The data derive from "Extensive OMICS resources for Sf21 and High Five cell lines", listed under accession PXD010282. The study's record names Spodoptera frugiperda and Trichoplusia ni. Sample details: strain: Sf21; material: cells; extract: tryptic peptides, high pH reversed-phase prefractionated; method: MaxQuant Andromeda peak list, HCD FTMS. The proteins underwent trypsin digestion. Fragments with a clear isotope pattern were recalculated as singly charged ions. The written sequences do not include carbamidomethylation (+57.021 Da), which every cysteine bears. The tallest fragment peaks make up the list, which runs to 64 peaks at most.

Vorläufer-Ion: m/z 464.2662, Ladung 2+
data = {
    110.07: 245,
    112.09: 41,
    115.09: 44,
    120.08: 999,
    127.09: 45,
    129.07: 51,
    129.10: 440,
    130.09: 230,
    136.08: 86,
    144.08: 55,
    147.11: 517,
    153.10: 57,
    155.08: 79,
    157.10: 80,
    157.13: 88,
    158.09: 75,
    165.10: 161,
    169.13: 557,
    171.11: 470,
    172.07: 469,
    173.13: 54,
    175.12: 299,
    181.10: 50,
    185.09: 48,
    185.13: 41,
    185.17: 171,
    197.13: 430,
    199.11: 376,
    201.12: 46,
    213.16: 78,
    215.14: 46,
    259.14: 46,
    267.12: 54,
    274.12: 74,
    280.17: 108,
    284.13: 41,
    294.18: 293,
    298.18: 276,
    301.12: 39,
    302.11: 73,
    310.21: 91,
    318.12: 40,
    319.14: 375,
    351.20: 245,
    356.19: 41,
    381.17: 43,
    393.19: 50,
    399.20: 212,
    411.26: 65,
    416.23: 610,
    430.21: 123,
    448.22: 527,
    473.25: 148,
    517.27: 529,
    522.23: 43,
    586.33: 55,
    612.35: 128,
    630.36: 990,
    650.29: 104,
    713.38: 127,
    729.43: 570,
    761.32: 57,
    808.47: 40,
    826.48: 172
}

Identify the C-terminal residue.
That is arginine (R).

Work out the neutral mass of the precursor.
926.518 Da, found by subtracting 1.00728 from the m/z and multiplying the difference by 2.

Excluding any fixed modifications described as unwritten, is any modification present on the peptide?
No reportable modification.

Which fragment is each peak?
- y1, 175.12
- y4, 416.23
- y5, 517.27
- y5++, 259.14
- y6, 630.36
- y7, 729.43
- y8, 826.48
- b2, 199.11
- b3, 298.18
- b4, 411.26
- y1-NH3, 158.09
- y4-NH3, 399.20
- y6-H2O, 612.35
- y8-H2O, 808.47
- b2-H2O, 181.10
- b3-H2O, 280.17
- a2, 171.11
- internal PVL, 310.21
- imm R-NH3, 112.09

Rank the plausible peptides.
TPVLTPGSR
Estimated probability: 0.99

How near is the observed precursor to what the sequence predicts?
The error is -0.7 ppm, given a calculated m/z of 464.2665.

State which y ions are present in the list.
y1, y4, y5, y6, y7 and y8.

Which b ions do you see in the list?
b2, b3 and b4.